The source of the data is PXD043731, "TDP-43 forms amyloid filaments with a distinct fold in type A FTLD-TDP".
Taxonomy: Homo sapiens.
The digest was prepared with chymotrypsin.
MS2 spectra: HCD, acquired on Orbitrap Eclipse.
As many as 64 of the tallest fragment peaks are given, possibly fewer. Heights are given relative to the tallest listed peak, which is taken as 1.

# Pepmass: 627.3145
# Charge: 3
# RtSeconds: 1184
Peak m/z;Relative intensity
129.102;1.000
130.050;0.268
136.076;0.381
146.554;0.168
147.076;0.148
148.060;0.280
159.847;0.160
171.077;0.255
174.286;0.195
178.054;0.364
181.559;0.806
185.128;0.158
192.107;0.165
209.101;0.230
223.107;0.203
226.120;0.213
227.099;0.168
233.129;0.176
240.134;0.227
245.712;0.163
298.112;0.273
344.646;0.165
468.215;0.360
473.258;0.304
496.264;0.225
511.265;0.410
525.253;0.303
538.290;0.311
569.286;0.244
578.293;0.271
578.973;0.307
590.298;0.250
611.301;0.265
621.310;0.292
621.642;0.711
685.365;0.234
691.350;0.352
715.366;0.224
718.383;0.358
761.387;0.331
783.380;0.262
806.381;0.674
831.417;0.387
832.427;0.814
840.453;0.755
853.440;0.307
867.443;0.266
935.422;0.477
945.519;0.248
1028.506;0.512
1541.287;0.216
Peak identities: 130.050 is y1-H2O, 136.076 is imm Y, 148.060 is y1, 468.215 is b7++, 473.258 is y8++, 590.298 is y5, 621.310 is parent-H2O+++, 621.642 is parent-NH3+++, 691.350 is b5, 715.366 is b11-NH3++, 718.383 is y6, 806.381 is b6, 831.417 is b13++, 832.427 is y7, 935.422 is b7, 945.519 is y8
Peptide: RNKYEDEINKRTNAE
Probability correct: 99%
Modified residues: none | Precursor error: +1.7 ppm | Matched intensity: 38% | Protein match: Keratin, type II cytoskeletal 1 (KRT1, P04264) | Location: 267-281 | Protein's organism: Homo sapiens | Neutral mass: 1878.922 Da | Specificity: one end was not made by the enzyme | Stretches of unproven order: R1-E5, R11-N13